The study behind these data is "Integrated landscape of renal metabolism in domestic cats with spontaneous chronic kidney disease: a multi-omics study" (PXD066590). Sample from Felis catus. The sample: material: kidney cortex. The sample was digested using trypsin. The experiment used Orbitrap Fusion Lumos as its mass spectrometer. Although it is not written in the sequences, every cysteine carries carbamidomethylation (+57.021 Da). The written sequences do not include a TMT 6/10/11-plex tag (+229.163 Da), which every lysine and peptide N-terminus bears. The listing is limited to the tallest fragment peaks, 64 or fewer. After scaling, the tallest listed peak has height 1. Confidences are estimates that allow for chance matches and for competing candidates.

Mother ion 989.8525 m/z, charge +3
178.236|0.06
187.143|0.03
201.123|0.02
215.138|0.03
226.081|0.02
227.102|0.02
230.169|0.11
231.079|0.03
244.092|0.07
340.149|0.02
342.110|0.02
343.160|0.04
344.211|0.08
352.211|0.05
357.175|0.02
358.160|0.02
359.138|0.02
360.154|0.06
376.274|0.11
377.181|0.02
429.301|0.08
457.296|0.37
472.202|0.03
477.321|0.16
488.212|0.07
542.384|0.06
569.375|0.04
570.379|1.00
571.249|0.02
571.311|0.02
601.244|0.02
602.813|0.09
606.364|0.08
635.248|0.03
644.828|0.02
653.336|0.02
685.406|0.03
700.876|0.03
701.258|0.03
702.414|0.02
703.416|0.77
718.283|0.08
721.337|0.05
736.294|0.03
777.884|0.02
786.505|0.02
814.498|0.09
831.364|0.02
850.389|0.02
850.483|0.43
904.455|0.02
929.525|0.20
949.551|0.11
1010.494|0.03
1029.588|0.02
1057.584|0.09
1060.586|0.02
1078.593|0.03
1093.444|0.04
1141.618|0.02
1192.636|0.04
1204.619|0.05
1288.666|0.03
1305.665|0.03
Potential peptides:
- NIIPFDQM(+15.99)TIEDLNEVFPETK (99%)
Modifications: oxidation on M8 | Calculated mass: 2966.5353 Da | Matched intensity: 85% | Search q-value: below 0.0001 | Organism: Felis catus | Measured neutral mass: 2966.536 Da
Fragment assignments:
376.274 → y1
477.321 → y2
606.364 → y3
703.416 → y4
352.211 → y4^2
850.483 → y5
949.551 → y6
1078.593 → y7
1192.636 → y8
344.211 → b1
457.296 → b2
570.379 → b3
814.498 → b5
929.525 → b6
1057.584 → b7
1204.619 → b8
1305.665 → b9
685.406 → y4-H2O
1060.586 → y7-H2O
429.301 → a2
542.384 → a3
786.505 → a5
1029.588 → a7
187.143 → internal TI-CO
215.138 → internal TI
227.102 → internal PE
244.092 → internal DQ
340.149 → internal IED-H2O
343.160 → internal DLN
357.175 → internal LNE
358.160 → internal IED
360.154 → internal PFD
472.202 → internal EDLN
488.212 → internal PFDQ
635.248 → internal PFDQM(+15.99)
736.294 → internal PFDQM(+15.99)T
230.169 → tag ion